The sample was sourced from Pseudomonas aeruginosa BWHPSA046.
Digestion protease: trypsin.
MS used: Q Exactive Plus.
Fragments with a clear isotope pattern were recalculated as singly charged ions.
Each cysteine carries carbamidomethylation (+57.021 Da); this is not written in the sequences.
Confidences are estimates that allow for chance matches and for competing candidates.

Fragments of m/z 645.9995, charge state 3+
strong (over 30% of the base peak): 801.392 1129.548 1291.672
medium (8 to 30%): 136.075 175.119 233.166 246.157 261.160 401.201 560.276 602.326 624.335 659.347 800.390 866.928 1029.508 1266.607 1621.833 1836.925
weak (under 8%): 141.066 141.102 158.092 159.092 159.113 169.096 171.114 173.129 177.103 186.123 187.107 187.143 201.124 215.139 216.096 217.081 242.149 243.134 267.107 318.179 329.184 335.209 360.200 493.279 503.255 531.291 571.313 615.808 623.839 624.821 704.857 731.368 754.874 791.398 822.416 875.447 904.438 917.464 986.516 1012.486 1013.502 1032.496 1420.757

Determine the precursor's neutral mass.
1934.977 Da. Working: subtract the proton mass 1.00728 from the m/z, then multiply by 3.

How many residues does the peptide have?
17 residues in total.

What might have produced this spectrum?
VSQLLEHPDSVEAENLR
ID confidence: 99%
Alternative assignments: none

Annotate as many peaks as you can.
175.119 -> y1 | 531.291 -> y4 | 602.326 -> y5 | 731.368 -> y6 | 917.464 -> y8 | 1032.496 -> y9 | 1129.548 -> y10 | 1266.607 -> y11 | 754.874 -> y13++ | 1621.833 -> y14 | 875.447 -> y15++ | 1836.925 -> y16 | 187.107 -> b2 | 158.092 -> y1-NH3 | 866.928 -> y15-NH3++ | 169.096 -> b2-H2O | 159.113 -> a2 | 329.184 -> internal-SQL | 493.279 -> internal-LLEH

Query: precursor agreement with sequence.
Using the theoretical m/z of 645.9972, one obtains an error of +3.6 ppm.

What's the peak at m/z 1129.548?
Peak at m/z 1129.548, assigned y10: the last 10 residues (PDSVEAENLR), charge 1+.